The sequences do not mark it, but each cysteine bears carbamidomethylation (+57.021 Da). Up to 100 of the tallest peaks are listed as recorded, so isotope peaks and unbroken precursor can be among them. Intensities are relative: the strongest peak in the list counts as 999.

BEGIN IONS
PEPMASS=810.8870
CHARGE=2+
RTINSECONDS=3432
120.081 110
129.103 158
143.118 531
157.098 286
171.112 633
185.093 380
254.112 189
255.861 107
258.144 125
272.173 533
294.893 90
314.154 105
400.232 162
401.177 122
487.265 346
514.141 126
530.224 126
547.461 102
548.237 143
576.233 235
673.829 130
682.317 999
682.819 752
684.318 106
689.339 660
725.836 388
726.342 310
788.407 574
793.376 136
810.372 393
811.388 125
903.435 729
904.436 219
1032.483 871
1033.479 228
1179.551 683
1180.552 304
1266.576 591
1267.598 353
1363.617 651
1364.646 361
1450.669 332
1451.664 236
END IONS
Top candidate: AVSPSFEDVW[Oxidation]SQPR
P(correct): 0.90
Lower-ranked matches: none
Chemical formula: C72H105N19O24; Mass error: +0.9 ppm; Share of listed intensity explained: 81%; Organism: Aspergillus oryzae
Annotated peaks:
120.081: imm F
143.118: a2
157.098: int SP-28
171.112: b2
185.093: int SP
258.144: b3
272.173: y2
400.232: y3
487.265: y4
576.233: int PSFED
682.317: y11(2+)
682.819: y11(2+) isotope
689.339: y5
725.836: y12(2+)
726.342: y12(2+) isotope
788.407: y6
903.435: y7
904.436: y7 isotope
1032.483: y8
1033.479: y8 isotope
1179.551: y9
1180.552: y9 isotope
1266.576: y10
1363.617: y11
1450.669: y12
1451.664: y12 isotope

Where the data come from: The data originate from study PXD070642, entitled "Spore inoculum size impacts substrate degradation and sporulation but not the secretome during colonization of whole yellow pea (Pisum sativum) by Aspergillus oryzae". Organisms in this study: Lathyrus oleraceus and Aspergillus oryzae RIB40. The sample: material: aqueous extract of colonized pea; time: 7 days; medium: whole yellow pea (solid-state fermentation). Protein digestion was performed with trypsin. Data acquired on Orbitrap Exploris 480.